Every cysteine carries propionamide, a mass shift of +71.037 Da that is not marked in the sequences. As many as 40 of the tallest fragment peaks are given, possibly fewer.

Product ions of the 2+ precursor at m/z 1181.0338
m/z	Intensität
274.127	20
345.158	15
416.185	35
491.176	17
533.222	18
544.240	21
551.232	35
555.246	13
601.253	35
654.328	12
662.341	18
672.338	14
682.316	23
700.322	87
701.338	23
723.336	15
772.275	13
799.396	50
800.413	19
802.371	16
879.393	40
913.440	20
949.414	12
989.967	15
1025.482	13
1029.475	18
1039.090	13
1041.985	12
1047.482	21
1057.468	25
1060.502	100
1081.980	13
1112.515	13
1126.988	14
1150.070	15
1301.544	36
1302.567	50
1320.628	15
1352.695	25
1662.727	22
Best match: DTAQQGVVNFPYDDFIQCVM
Estimated probability: 90%
Elemental formula: C104H153N25O34S2
Calculated monoisotopic mass: 2360.0453 Da
Error: +3.3 ppm
Intensity explained: 50%
Source protein: Sorcin (SRI, P30626)
Protein positions: 177-196
Specificity: one end was not made by the enzyme
Order taken from the database: D1-Q4, P11-Y12, D13-I16, Q17-M20
Peak annotations:
551.23,y4
1301.54,y10
416.19,b4
544.24,b5
601.25,b6
700.32,b7
799.40,b8
913.44,b9
1060.50,b10
1320.63,b12
533.22,y4-H2O
682.32,b7-H2O
491.18,internal-PYDD

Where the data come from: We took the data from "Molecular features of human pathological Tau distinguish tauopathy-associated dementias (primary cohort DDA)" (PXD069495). organism=Homo sapiens. Sample details: material: cerebral cortex; clinical group: chronic traumatic encephalopathy; extract: sarkosyl-insoluble fraction. Digestion was done with trypsin. Measurements were performed with timsTOF Pro as the instrument.